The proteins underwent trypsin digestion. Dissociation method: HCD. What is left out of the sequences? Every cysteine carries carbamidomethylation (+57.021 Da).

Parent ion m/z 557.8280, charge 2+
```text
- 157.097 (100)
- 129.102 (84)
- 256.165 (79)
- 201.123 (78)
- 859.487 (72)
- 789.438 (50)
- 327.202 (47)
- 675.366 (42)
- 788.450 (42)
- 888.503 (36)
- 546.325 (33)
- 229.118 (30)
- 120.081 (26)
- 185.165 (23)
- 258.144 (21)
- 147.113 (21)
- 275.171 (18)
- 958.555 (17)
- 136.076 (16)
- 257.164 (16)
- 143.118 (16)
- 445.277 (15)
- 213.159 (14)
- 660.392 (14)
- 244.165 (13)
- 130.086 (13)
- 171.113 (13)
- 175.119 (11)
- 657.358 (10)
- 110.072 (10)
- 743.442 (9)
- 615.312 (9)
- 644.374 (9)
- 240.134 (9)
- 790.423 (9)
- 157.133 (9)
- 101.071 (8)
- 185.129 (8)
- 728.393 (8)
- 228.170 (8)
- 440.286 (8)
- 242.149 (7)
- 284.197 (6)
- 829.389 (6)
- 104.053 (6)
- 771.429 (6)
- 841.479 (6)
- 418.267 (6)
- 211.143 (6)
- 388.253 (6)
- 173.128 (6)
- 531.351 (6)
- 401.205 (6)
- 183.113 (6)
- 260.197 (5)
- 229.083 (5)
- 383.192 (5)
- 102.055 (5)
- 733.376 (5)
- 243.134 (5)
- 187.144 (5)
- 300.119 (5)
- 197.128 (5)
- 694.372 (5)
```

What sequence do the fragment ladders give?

Charge 2+ and m/z 557.8280 put the neutral mass of the precursor at 1113.641 Da.

y ladder as read from the C-terminus, with water plus a proton (19.018) as the base:
y1 147.113: +128.095 = K
y2 275.171: +128.058 = Q
y3 388.253: +113.082 = L/I
y4 445.277: +57.024 = G
y5 546.325: +101.048 = T
y6 675.366: +129.041 = E
y7 788.450: +113.084 = L/I
y8 859.487: +71.037 = A
y9 958.555: +99.068 = V
Last y ion to MH+: 156.09 = a gap that could be R, or G + V

b ions, from the N-terminus, starting at a proton (1.007):
b? 157.097: +156.090 = a gap that could be R, or G + V
b? 256.165: +99.068 = V
b? 327.202: +71.037 = A
b? 440.286: +113.084 = L/I

From these steps alone: [156.090 Da]VALETGLQK. L = Leu or Ile.

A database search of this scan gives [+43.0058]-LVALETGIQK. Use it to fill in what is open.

156.090: [+43.0058]-L, 156.090 by calculation
Peptide mass: 1113.639 Da (calculated).

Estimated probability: 0.99
Annotated peaks: 157.097 = b1 | 129.102 = a1 | 256.165 = b2 | 859.487 = y8 | 327.202 = b3 | 675.366 = y6 | 788.450 = y7 | 546.325 = y5 | 258.144 = y2-NH3 | 147.113 = y1 | 275.171 = y2 | 958.555 = y9 | 143.118 = internal-VA-CO | 445.277 = y4 | 130.086 = y1-NH3 | 171.113 = internal-VA | 657.358 = y6-H2O | 157.133 = internal-AL-CO | 101.071 = imm(Q) | 185.129 = internal-AL | 228.170 = a2 | 440.286 = b4 | 242.149 = internal-IQ | 284.197 = internal-VAL | 771.429 = y7-NH3 | 841.479 = y8-H2O | 388.253 = y3 | 401.205 = internal-LETG | 102.055 = imm(E) | 243.134 = internal-LE